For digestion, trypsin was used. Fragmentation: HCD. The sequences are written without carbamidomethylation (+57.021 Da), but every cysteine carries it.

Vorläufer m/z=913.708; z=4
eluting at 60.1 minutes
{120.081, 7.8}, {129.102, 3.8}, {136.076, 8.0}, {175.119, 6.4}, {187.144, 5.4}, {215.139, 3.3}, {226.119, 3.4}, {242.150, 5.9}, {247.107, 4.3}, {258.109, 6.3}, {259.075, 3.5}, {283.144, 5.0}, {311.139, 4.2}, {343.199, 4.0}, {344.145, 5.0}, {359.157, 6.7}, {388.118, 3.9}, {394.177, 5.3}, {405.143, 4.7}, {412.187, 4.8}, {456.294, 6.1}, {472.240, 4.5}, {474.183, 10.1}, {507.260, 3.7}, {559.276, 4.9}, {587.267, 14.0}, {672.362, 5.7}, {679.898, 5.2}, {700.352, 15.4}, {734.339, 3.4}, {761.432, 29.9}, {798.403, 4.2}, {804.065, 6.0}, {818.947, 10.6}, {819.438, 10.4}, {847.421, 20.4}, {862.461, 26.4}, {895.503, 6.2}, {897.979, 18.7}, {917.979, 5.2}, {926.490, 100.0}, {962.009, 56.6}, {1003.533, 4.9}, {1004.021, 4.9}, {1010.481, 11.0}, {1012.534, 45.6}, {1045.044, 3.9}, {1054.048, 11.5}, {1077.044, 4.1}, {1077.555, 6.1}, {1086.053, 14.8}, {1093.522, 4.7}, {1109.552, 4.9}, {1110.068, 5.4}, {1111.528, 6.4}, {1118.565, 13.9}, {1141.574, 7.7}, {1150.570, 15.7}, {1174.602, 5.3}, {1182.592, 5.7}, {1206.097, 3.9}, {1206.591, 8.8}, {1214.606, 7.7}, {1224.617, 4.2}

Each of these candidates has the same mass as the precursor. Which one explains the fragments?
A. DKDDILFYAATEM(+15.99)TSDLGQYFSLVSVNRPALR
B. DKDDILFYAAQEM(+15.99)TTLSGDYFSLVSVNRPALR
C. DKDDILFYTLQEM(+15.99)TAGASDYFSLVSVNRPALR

Option C: DKDDILFYTLQEM(+15.99)TAGASDYFSLVSVNRPALR. Tally of matched b and y ions: 10 for A, 11 for B and 21 for C.

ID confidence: 0.99
What each peak is:
120.081  immonium F
136.076  immonium Y
175.119  y1+
187.144  int(TL-CO)
215.139  int(TL)
226.119  b2-H2O+
242.150  int(LQ)
258.109  int(QE)
283.144  int(FY-CO)
311.139  int(FY)
343.199  int(TLQ)
344.145  int(DDI)
359.157  b3+
394.177  int(FYT-H2O)
405.143  int(QEM(+15.99))
412.187  int(FYT)
456.294  y4+
472.240  int(KDDI)
474.183  b4+
559.276  a5+
587.267  b5+
672.362  a6+
679.898  y12++
700.352  b6+
761.432  y13++
818.947  y14++
847.421  b7+
862.461  y15++
897.979  y16++
917.979  y17-NH3++
926.490  y17++
962.009  y18++
1003.533  y19-H2O++
1004.021  y19-NH3++
1010.481  b8+
1012.534  y19++
1054.048  y20-CH4SO++
1077.044  y20-H2O++
1077.555  y20-H2O++ iso1
1086.053  y20++
1093.522  b9-H2O+
1111.528  b9+
1118.565  y21-CH4SO++
1141.574  y21-H2O++
1150.570  y21++
1206.097  y22-NH3++
1206.591  y22-NH3++ iso1
1214.606  y22++
1224.617  b10+